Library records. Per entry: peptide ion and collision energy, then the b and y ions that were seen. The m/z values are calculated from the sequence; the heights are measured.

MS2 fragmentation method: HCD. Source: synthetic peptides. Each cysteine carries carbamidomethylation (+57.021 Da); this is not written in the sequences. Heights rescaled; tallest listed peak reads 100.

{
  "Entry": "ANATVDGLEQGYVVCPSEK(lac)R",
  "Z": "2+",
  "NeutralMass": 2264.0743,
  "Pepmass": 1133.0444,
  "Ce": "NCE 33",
  "masses": [175.119, 186.087, 257.124, 358.172, 375.235, 457.241, 688.362, 742.373, 871.416, 1004.986, 1266.615, 1693.821],
  "heights": [25, 20, 24, 20, 32, 8, 100, 10, 8, 9, 28, 12],
  "label": ["y1+", "b2+", "b3+", "b4+", "y2+", "b5+", "y5+", "b8+", "b9+", "y17++", "y10+", "y14+"]
}

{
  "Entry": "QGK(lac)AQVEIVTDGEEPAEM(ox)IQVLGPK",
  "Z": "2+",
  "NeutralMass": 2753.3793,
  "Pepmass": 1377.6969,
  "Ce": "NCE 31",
  "masses": [186.087, 244.166, 301.187, 386.203, 414.271, 457.241, 513.340, 585.299, 641.398, 684.367, 754.482, 757.382, 813.410, 901.518, 914.953, 926.494, 1025.563, 1126.610, 1198.650, 1241.637, 1298.659, 1313.668, 1327.693, 1456.735, 1513.757, 1556.744, 1628.784, 1729.831, 1828.900, 1941.984],
  "heights": [11, 24, 100, 76, 72, 90, 25, 54, 37, 54, 12, 8, 71, 24, 19, 67, 14, 17, 97, 9, 19, 13, 29, 5, 56, 14, 15, 50, 49, 11],
  "label": ["b2+", "y2+", "y3+", "b3+", "y4+", "b4+", "y5+", "b5+", "y6+", "b6+", "y7+", "y14++", "b7+", "y8+", "y17++", "b8+", "b9+", "b10+", "y11+", "b11+", "b12+", "y24++", "y12+", "y13+", "y14+", "b14+", "y15+", "y16+", "y17+", "y18+"]
}

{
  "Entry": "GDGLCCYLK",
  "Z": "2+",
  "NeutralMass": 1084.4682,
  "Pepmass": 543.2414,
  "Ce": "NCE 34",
  "masses": [147.113, 173.056, 230.077, 260.197, 343.161, 372.164, 423.260, 428.706, 583.291, 743.321, 856.406, 913.427],
  "heights": [30, 24, 24, 14, 3, 11, 15, 3, 24, 100, 8, 26],
  "label": ["y1+", "b2+", "b3+", "y2+", "b4+", "y5++", "y3+", "y6++", "y4+", "y5+", "y6+", "y7+"]
}

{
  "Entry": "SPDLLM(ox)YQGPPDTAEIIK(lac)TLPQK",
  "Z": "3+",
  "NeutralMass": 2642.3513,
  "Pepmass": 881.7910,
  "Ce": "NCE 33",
  "masses": [147.113, 185.092, 275.171, 300.119, 372.224, 393.740, 413.203, 450.282, 485.308, 526.287, 586.356, 673.323, 786.472, 811.954, 836.386, 899.556, 964.444, 1012.640, 1021.466, 1118.519, 1141.683, 1212.720, 1313.767, 1330.598, 1502.683, 1525.847, 1631.726],
  "heights": [13, 4, 7, 13, 100, 2, 12, 2, 20, 13, 18, 14, 27, 5, 9, 24, 16, 13, 19, 3, 12, 3, 3, 5, 4, 5, 3],
  "label": ["y1+", "b2+", "y2+", "b3+", "y3+", "y6++", "b4+", "y7++", "y4+", "b5+", "y5+", "b6+", "y6+", "y14++", "b7+", "y7+", "b8+", "y8+", "b9+", "b10+", "y9+", "y10+", "y11+", "b12+", "b14+", "y13+", "b15+"]
}

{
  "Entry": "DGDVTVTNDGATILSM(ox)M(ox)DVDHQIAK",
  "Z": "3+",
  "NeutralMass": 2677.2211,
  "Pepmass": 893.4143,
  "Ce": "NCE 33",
  "masses": [147.113, 173.056, 218.150, 288.083, 331.234, 387.151, 459.293, 488.199, 587.267, 596.352, 653.792, 710.334, 711.378, 810.447, 817.400, 881.429, 925.474, 938.943, 995.964, 1046.488, 1072.509, 1096.022, 1146.546, 1219.545, 1306.577, 1419.661, 1532.745, 1633.792],
  "heights": [8, 18, 10, 100, 7, 11, 4, 13, 3, 19, 2, 3, 10, 6, 4, 8, 5, 6, 3, 11, 4, 3, 6, 4, 18, 18, 4, 4],
  "label": ["y1+", "b2+", "y2+", "b3+", "y3+", "b4+", "y4+", "b5+", "b6+", "y5+", "y11++", "y12++", "y6+", "y7+", "y14++", "y16++", "y8+", "y17++", "y18++", "y19++", "y9+", "y20++", "y21++", "y10+", "y11+", "y12+", "y13+", "y14+"]
}

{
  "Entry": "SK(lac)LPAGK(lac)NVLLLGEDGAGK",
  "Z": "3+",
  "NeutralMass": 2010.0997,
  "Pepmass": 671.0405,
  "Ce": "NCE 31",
  "masses": [147.113, 201.123, 204.134, 224.114, 249.650, 275.171, 288.155, 332.193, 373.688, 401.239, 413.737, 430.230, 447.220, 470.759, 486.772, 498.292, 520.293, 569.329, 576.262, 576.835, 593.327, 626.351, 633.284, 746.368, 805.941, 826.467, 859.452, 862.483, 940.510, 972.536, 1039.578, 1071.604, 1152.662, 1185.647, 1265.746],
  "heights": [33, 35, 27, 2, 1, 4, 65, 28, 4, 63, 15, 14, 21, 20, 2, 9, 42, 7, 24, 4, 2, 15, 100, 66, 6, 9, 54, 2, 21, 46, 20, 4, 10, 9, 3],
  "label": ["y1+", "b3++", "y2+", "y5++", "b4++", "y3+", "b2+", "y4+", "y8++", "b3+", "b7++", "y9++", "y5+", "b8++", "y10++", "b4+", "b9++", "b5+", "y6+", "b10++", "y12++", "b6+", "y7+", "y8+", "y16++", "b7+", "y9+", "y17++", "b8+", "y10+", "b9+", "y11+", "b10+", "y12+", "b11+"]
}

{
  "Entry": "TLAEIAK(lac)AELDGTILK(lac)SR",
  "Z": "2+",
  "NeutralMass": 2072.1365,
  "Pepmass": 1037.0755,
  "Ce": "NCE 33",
  "masses": [175.119, 215.139, 262.151, 286.176, 415.219, 462.267, 528.303, 575.351, 599.340, 688.435, 789.483, 799.456, 846.504, 870.493, 961.531, 999.536, 1074.615, 1203.658, 1274.695, 1474.811, 1545.848, 1658.932, 1787.975, 1859.012],
  "heights": [22, 34, 25, 31, 45, 24, 10, 25, 8, 11, 7, 5, 84, 4, 45, 2, 44, 62, 100, 48, 60, 12, 2, 2],
  "label": ["y1+", "b2+", "y2+", "b3+", "b4+", "y3+", "b5+", "y4+", "b6+", "y5+", "y6+", "b7+", "y7+", "b8+", "y8+", "b9+", "y9+", "y10+", "y11+", "y12+", "y13+", "y14+", "y15+", "y16+"]
}

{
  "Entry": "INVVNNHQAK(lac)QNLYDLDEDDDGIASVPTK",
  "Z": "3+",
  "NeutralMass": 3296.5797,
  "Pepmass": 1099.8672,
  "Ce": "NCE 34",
  "masses": [147.113, 228.134, 248.160, 327.203, 345.213, 426.271, 444.282, 531.314, 595.817, 602.351, 659.847, 716.868, 772.456, 773.410, 791.416, 919.474, 990.512, 1002.510, 1117.537, 1190.628, 1246.580, 1318.686, 1361.607, 1432.729, 1474.691, 1589.718, 1752.781],
  "heights": [17, 56, 12, 34, 100, 7, 13, 13, 4, 15, 5, 13, 12, 10, 6, 12, 15, 7, 8, 18, 8, 10, 15, 7, 7, 9, 5],
  "label": ["y1+", "b2+", "y2+", "b3+", "y3+", "b4+", "y4+", "y5+", "b10++", "y6+", "b11++", "b12++", "y8+", "b13++", "b7+", "b8+", "b9+", "y10+", "y11+", "b10+", "y12+", "b11+", "y13+", "b12+", "y14+", "y15+", "y16+"]
}

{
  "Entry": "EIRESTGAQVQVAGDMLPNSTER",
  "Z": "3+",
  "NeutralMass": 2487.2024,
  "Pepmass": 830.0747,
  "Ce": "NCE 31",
  "masses": [175.119, 243.134, 352.172, 387.193, 399.235, 405.209, 408.714, 422.712, 474.234, 486.741, 492.241, 531.748, 536.275, 600.304, 606.284, 615.310, 649.839, 685.357, 703.337, 709.341, 716.357, 771.381, 816.421, 844.416, 947.461, 972.474, 1042.507, 1045.495, 1062.488, 1071.543, 1119.510, 1190.547, 1199.601, 1289.615, 1298.670, 1417.674, 1672.796, 1772.860],
  "heights": [85, 14, 1, 10, 7, 10, 6, 12, 12, 43, 18, 3, 18, 14, 7, 8, 15, 15, 100, 1, 6, 8, 39, 16, 18, 61, 5, 9, 10, 28, 60, 52, 14, 13, 11, 11, 1, 3],
  "label": ["y1+", "b2+", "y6++", "b7++", "b3+", "y3+", "y7++", "b8++", "y8++", "b9++", "y4+", "y9++", "b10++", "b11++", "y5+", "b5+", "b12++", "b13++", "y6+", "y13++", "b6+", "b15++", "y7+", "b8+", "y8+", "b9+", "b20++", "y20++", "y9+", "b10+", "y10+", "y11+", "b11+", "y12+", "b12+", "y13+", "b16+", "y17+"]
}

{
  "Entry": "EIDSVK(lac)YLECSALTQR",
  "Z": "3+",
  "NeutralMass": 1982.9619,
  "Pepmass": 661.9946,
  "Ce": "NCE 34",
  "masses": [175.119, 243.134, 259.158, 303.178, 338.193, 358.161, 372.692, 404.225, 445.193, 454.224, 482.729, 517.309, 544.261, 588.346, 675.378, 744.377, 835.409, 907.441, 964.452, 1020.525, 1077.536, 1149.567],
  "heights": [36, 21, 2, 18, 1, 4, 2, 74, 6, 2, 2, 77, 7, 66, 100, 19, 6, 15, 15, 4, 4, 2],
  "label": ["y1+", "b2+", "y4++", "y2+", "y6++", "b3+", "b6++", "y3+", "b4+", "b7++", "y8++", "y4+", "b5+", "y5+", "y6+", "b6+", "y7+", "b7+", "y8+", "b8+", "y9+", "b9+"]
}

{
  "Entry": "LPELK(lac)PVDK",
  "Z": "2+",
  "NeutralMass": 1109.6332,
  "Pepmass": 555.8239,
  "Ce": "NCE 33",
  "masses": [147.113, 211.144, 262.140, 327.197, 340.187, 361.208, 453.271, 458.261, 499.282, 653.387, 658.377, 771.461, 900.504, 997.556],
  "heights": [15, 8, 14, 3, 11, 1, 2, 49, 100, 4, 18, 29, 34, 16],
  "label": ["y1+", "b2+", "y2+", "b5++", "b3+", "y3+", "b4+", "y4+", "y8++", "b5+", "y5+", "y6+", "y7+", "y8+"]
}

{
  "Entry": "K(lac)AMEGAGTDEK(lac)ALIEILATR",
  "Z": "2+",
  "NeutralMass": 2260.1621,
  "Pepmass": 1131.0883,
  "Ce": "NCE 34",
  "masses": [175.119, 272.160, 276.167, 347.204, 403.201, 460.288, 532.244, 573.372, 589.265, 660.302, 702.414, 717.324, 815.499, 928.583, 933.398, 999.620, 1062.441, 1199.736, 1328.778, 1333.594, 1443.805, 1544.853, 1601.875, 1672.912, 1729.933, 1858.976, 1990.016],
  "heights": [29, 78, 18, 40, 100, 48, 13, 50, 6, 5, 69, 2, 57, 54, 2, 77, 6, 40, 54, 4, 48, 31, 95, 32, 67, 23, 9],
  "label": ["y1+", "b2+", "y2+", "y3+", "b3+", "y4+", "b4+", "y5+", "b5+", "b6+", "y6+", "b7+", "y7+", "y8+", "b9+", "y9+", "b10+", "y10+", "y11+", "b12+", "y12+", "y13+", "y14+", "y15+", "y16+", "y17+", "y18+"]
}

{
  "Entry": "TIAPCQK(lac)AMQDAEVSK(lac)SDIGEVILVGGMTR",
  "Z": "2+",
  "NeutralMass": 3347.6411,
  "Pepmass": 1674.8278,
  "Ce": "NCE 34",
  "masses": [175.119, 215.139, 276.167, 464.229, 521.250, 620.318, 733.403, 846.487, 945.555, 1131.619, 1244.703, 1446.762, 1646.878, 1733.910],
  "heights": [17, 9, 10, 9, 100, 42, 49, 26, 10, 31, 19, 15, 9, 13],
  "label": ["y1+", "b2+", "y2+", "y4+", "y5+", "y6+", "y7+", "y8+", "y9+", "y11+", "y12+", "y14+", "y15+", "y16+"]
}